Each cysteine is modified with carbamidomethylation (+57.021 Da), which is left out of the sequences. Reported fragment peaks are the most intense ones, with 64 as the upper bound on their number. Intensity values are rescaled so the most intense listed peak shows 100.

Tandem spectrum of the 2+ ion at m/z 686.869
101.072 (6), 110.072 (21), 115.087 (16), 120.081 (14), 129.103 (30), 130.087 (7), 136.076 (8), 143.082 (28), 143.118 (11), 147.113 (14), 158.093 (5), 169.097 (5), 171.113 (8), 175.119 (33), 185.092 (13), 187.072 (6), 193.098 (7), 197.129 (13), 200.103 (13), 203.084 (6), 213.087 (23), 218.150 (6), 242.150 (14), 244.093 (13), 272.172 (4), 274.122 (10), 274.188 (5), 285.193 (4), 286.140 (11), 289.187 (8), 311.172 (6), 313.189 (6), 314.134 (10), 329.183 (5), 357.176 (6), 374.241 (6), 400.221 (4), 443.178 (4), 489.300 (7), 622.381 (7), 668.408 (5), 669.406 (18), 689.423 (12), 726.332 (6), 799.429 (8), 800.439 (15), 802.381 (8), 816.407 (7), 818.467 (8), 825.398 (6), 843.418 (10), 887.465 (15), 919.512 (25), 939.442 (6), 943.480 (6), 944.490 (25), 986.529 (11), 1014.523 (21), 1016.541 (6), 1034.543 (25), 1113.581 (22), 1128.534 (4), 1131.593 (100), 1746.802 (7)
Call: AAVPDTESLTVAAK, very high
PTMs: none | Share of listed intensity explained: 45% | Bonds covered: 10 of 13 | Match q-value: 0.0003 | Protein match: Putative gluconeogenesis factor (SRIMR7_31405, A0ABY3Z9U8) | Protein's organism: Streptomyces rimosus | Residues the ladder does not order: S8-L9, T10-V11
Fragment annotation: 115.087 [a(2)], 129.103 [y(1)-H2O], 130.087 [y(1)-NH3], 143.082 [b(2)], 147.113 [y(1)], 218.150 [y(2)], 242.150 [b(3)], 289.187 [y(3)], 314.134 [internal PDT], 443.178 [internal PDTE], 489.300 [y(5)], 689.423 [y(7)], 800.439 [y(8)-H2O], 818.467 [y(8)], 919.512 [y(9)], 1016.541 [y(10)-H2O], 1034.543 [y(10)], 1113.581 [y(11)-H2O], 1131.593 [y(11)]

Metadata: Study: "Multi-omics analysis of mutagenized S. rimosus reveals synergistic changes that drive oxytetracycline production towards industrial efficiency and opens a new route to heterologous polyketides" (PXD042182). Organism: Streptomyces rimosus subsp. rimosus. The proteins underwent trypsin digestion. MS used: Q Exactive HF. Note that fragments of known charge are reported as if singly charged.